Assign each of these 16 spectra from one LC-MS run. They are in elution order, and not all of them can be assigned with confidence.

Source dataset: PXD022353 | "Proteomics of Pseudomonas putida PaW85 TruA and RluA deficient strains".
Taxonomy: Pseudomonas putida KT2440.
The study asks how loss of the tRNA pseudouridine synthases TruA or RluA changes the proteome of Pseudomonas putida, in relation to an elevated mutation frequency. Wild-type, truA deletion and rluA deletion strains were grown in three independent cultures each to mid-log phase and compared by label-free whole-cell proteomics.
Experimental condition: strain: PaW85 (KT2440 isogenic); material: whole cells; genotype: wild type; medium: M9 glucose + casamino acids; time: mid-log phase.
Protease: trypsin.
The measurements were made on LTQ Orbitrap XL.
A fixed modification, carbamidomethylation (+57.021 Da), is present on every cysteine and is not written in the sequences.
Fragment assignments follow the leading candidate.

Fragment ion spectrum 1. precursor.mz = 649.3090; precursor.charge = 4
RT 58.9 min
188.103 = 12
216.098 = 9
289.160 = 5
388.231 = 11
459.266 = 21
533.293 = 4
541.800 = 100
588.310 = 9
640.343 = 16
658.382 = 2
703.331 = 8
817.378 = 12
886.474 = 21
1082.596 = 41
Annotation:
289.160,y2 +NR
388.231,y3 +V
459.266,y4 +A
588.310,y5 +E
703.331,y6 +D
817.378,y7 +N
Match: EYNAKDKEVVAAEGNGTNDEAVNR as its M+1 isotope
P(correct): 85%
Lower-ranked matches: none close
Formula: C106H169N33O43; Cleavages seen: 6 of 23; Residues whose order the peaks leave open: E1-T17, N23-R24

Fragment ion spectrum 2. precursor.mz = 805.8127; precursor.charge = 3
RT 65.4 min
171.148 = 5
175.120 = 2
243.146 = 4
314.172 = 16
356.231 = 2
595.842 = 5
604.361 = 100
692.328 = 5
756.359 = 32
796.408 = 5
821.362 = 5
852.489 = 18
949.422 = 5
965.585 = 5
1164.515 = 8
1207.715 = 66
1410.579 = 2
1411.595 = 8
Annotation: none made
Match: no confident match

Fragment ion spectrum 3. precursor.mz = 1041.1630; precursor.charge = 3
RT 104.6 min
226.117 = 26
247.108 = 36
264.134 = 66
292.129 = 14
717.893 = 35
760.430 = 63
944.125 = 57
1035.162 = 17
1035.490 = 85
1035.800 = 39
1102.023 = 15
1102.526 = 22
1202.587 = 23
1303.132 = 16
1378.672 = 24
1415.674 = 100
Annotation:
760.430,y6
1378.672,y12
1102.023,y20 2+
1303.132,y24 2+
1415.674,y26 2+ +PQ
944.125,y26 3+
292.129,b2 +QY
264.134,a2
1035.162,parent-H2O 3+
1035.490,parent-NH3 3+
226.117,internal PQ
1102.526,y20 2+ isotope
Match: QYPQTTTVVEGHTDSVGPDAYN[+0.9840]QKLSER
P(correct): 55%
Lower-ranked matches: none close

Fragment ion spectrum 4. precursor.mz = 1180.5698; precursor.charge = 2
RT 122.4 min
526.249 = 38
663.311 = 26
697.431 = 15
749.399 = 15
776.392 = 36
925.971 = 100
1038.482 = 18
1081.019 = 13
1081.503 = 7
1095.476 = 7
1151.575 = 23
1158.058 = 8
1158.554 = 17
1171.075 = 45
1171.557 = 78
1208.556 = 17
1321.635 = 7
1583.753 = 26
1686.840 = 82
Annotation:
526.249,y4
663.311,y5 +H
776.392,y6 +I
1038.482,y8 +FD
1151.575,y9 +I
1081.019,y19 2+
1095.476,b11
1208.556,b12 +I
1321.635,b13 +I
1583.753,b15 +FD
1171.075,parent-H2O 2+
1171.557,parent-NH3 2+
Match: TPSGTQNNSHAIIFDIHSEYK as its M+1 isotope
P(correct): 90%
Lower-ranked matches: none close
Formula: C103H155N29O35; Cleavages seen: 7 of 20; Residues whose order the peaks leave open: T1-P2, S3-A11, F14-D15, S18-K21

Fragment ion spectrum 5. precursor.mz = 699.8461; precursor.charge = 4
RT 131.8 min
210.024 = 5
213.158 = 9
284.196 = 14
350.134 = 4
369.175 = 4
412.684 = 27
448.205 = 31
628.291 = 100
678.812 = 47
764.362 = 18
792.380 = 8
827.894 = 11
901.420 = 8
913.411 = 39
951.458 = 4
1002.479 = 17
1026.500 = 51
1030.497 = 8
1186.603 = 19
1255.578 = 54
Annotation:
764.362,y7
901.420,y8 +H
1255.578,y12
628.291,y12 2+
678.812,y13 2+ +T
792.380,y15 2+ +NI
827.894,y16 2+ +A
913.411,b8
1026.500,b9 +L
369.175,b6-H2O 2+
412.684,b7-H2O 2+
448.205,b8-H2O 2+
Match: HTPYQQSALIANITPGEAHGGQAFER as its M+3 isotope
P(correct): 80%
Lower-ranked matches: HTPYQQSALIAN[+0.9840]ITPGEAHGGQAFER as its M+2 isotope - 10%
A deamidated peptide is hard to tell from a heavier isotope of the unmodified one.

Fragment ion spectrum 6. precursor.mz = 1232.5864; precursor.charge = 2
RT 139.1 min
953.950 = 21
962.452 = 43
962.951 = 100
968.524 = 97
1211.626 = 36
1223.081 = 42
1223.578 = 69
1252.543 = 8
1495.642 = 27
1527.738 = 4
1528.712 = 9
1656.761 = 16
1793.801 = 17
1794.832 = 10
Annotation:
968.524,y9
1211.626,y11 +GW
1527.738,y14 +NSD
1656.761,y15 +E
1793.801,y16 +H
953.950,y17 2+ +I
1252.543,b11
1495.642,b13 +GW
1223.081,parent-H2O 2+
1223.578,parent-NH3 2+
Match: EQIADIHENSDGWPGNINQVAR as its M+1 isotope
P(correct): 90%
Lower-ranked matches: none close
Formula: C104H159N33O37; Cleavages seen: 6 of 21; Residues whose order the peaks leave open: E1-D5, N9-D11, G12-W13, P14-R22

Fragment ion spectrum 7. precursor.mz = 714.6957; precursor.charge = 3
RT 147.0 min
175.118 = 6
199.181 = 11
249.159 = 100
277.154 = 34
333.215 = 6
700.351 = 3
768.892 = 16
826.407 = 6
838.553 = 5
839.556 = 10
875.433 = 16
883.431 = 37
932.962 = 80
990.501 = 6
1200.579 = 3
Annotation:
333.215,y3 +SVK
875.433,y8
768.892,y13 2+
826.407,y14 2+ +D
883.431,y15 2+ +N
932.962,y16 2+ +V
277.154,b2 +YI
249.159,a2
Match: YIVNDTQYRIPCGLDSVK as its M+1 isotope
P(correct): 90%
Lower-ranked matches: none close
Formula: C94H149N25O30S; Cleavages seen: 6 of 17; Residues whose order the peaks leave open: Y1-I2, T6-I10, P11-D15, S16-K18

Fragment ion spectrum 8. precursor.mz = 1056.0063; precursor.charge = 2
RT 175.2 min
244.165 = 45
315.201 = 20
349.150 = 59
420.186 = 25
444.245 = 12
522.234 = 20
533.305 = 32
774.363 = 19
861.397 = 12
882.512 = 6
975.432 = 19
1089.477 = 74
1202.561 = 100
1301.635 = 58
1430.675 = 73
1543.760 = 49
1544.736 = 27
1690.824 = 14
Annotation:
244.165,y2 +PK
315.201,y3 +A
444.245,y4 +E
774.363,y8
861.397,y9 +S
975.432,y10 +N
1089.477,y11 +N
1202.561,y12 +L
1301.635,y13 +V
1430.675,y14 +E
1543.760,y15 +L
1690.824,y16 +F
349.150,b3 +YGQ
420.186,b4 +A
Match: YGQAFLEVLNNSGGTDEAPK as its M+1 isotope
P(correct): 99%
Lower-ranked matches: none close
Formula: C92H140N24O33; Cleavages seen: 13 of 19; Residues whose order the peaks leave open: Y1-Q3, G13-D16, P19-K20

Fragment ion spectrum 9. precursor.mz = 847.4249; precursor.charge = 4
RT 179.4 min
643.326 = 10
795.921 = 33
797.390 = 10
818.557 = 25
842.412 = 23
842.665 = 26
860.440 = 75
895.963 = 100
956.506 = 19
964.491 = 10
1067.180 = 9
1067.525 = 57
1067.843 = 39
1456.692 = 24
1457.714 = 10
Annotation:
795.921,y15 2+
860.440,y16 2+ +E
895.963,y17 2+ +A
964.491,y18 2+ +H
643.326,y18 3+
1067.180,y28 3+
1456.692,b12
797.390,b13 2+ +H
842.412,parent-NH3 4+
842.665,parent-NH3 4+ isotope
Match: AILEQMRIDEEQHAESALEAGGYRFPAPVR as its M+3 isotope
P(correct): 60%
Lower-ranked matches: none close

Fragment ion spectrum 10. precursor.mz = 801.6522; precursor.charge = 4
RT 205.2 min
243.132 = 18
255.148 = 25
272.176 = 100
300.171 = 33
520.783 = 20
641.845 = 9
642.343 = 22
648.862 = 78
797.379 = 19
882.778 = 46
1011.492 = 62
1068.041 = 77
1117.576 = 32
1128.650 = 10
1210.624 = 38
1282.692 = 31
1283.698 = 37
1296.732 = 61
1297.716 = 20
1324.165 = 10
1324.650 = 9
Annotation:
797.379,y14 2+
1011.492,y18 2+
1068.041,y19 2+ +L
1117.576,y20 2+ +V
1210.624,y21 2+ +W
300.171,b2 +WL
272.176,a2
Match: WLSANPDWVLSDILVTHHHNDHVGGVER
P(correct): 55%
Lower-ranked matches: none close

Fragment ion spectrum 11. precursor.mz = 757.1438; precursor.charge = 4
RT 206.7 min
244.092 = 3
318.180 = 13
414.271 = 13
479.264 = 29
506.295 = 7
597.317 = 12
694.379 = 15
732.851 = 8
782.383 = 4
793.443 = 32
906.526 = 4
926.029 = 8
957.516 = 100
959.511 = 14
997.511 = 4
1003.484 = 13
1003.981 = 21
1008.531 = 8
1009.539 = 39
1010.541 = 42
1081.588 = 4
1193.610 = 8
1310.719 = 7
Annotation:
506.295,y4
694.379,y6 +ST
793.443,y7 +V
906.526,y8 +I
732.851,b12 2+
782.383,b13 2+ +V
1003.484,b18 2+
244.092,internal ADG
1003.981,b18 2+ isotope
Match: FDSPHVQHFQQLVAQADGLIVSTPVYK as its M+1 isotope
P(correct): 90%
Lower-ranked matches: none close
Formula: C139H210N36O40; Cleavages seen: 7 of 26; Residues whose order the peaks leave open: F1-L12, A14-G18, S22-T23, P24-K27

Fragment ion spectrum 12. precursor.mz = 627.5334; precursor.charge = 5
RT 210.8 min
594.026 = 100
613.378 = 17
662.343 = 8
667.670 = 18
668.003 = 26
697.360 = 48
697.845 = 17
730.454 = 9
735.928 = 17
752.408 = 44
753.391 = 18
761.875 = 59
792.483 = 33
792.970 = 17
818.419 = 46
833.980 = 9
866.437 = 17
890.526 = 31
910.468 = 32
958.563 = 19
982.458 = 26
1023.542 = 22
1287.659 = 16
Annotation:
613.378,y6
697.360,y14 2+
761.875,y15 2+ +E
818.419,y16 2+ +I
1287.659,b12
866.437,y17-NH3 2+
Match: MVAGTSHLYTLLPIIEAADVTGHEPAQVAK as its M+1 isotope
P(correct): 60%
Lower-ranked matches: none close

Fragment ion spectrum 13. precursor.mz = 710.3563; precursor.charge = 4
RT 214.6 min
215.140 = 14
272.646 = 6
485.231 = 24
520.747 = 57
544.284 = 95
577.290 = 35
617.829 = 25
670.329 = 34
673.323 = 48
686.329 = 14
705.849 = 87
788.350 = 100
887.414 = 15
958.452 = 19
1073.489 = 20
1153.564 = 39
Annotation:
544.284,y5
272.646,y5 2+
673.323,y6 +E
788.350,y7 +D
887.414,y8 +V
958.452,y9 +A
1073.489,y10 +D
485.231,b8 2+
520.747,b9 2+ +A
1153.564,b10 +L
577.290,b10 2+
670.329,b11 2+ +W
705.849,b12 2+ +A
Match: RHGLDNFEALWALQLDAVDEPNTGR as its M+1 isotope
P(correct): 65%
Lower-ranked matches: RHGLNDFEALWALQLDAVDEPNTGR as its M+1 isotope - 25%
The evidence is split between these peptides.

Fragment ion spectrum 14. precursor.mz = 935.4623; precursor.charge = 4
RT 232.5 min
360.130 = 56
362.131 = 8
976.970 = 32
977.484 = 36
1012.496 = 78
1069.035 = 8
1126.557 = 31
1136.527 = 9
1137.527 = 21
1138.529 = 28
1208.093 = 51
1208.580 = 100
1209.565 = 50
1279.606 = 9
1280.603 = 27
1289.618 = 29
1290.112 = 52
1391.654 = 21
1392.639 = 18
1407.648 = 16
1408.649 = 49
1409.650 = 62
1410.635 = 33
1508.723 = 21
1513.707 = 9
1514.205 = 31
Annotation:
976.970,y16 2+
1012.496,y17 2+ +A
1069.035,y18 2+ +I
1126.557,y19 2+ +D
1208.093,y20 2+ +Y
1289.618,y21 2+ +Y
1391.654,y23 2+ +GF
1513.707,y25 2+ +DE
1280.603,b22-NH3 2+
1290.112,y21 2+ isotope
1514.205,y25 2+ isotope
Match: MVIGPVIDEGFYYDIAYERPFTPEDMAAIEKR as its M+3 isotope
P(correct): 90%
Lower-ranked matches: none close
Formula: C171H255N39O51S2; Cleavages seen: 8 of 31; Residues whose order the peaks leave open: M1-I7, D8-E9, G10-F11, Y17-R32

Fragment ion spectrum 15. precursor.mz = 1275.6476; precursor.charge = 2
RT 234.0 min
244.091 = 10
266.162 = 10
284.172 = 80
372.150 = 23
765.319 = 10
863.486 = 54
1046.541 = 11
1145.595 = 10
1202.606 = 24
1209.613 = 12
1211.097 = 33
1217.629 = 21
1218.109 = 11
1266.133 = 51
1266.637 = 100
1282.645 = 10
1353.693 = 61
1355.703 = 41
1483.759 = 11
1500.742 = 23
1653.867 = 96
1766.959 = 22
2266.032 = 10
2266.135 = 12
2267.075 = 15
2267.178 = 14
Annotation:
284.172,y2 +HK
863.486,y6
1355.703,y10
1483.759,y11 +Q
1653.867,y13 +GL
1766.959,y14 +L
1217.629,y19 2+
244.091,b2 +DQ
372.150,b3 +Q
2266.135,b18
266.162,y2-H2O
765.319,b6-H2O
1266.133,parent-H2O 2+
1266.637,parent-NH3 2+
Match: DQQFTYLGLQTLYDRYFIHK as its M+1 isotope
P(correct): 90%
Lower-ranked matches: none close
Formula: C120H173N29O33; Cleavages seen: 9 of 19; Residues whose order the peaks leave open: F4-Y6, G8-L9, T11-D14, R15-I18, H19-K20

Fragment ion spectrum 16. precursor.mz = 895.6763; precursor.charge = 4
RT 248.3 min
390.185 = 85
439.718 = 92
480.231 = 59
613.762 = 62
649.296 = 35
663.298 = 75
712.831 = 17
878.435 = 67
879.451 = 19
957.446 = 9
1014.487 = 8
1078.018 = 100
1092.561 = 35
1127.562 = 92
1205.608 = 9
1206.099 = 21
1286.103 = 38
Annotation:
957.446,y16 2+
1078.018,y19 2+ +GAL
1127.562,y20 2+ +V
1205.608,y22 2+ +GV
480.231,b4
390.185,b7 2+ +PMA
878.435,b8 +V
439.718,b8 2+
613.762,b11 2+ +MCG
663.298,b12 2+ +V
712.831,b13 2+ +V
Match: RDAHPMAVMCGVVGALSAFYHDSLDINNPQHR as its M+1 isotope
P(correct): 80%
Lower-ranked matches: RDAHPMAVMCGVVGALSAFYHDSLDIN[+0.9840]NPQHR - 5%
A deamidated peptide is hard to tell from a heavier isotope of the unmodified one.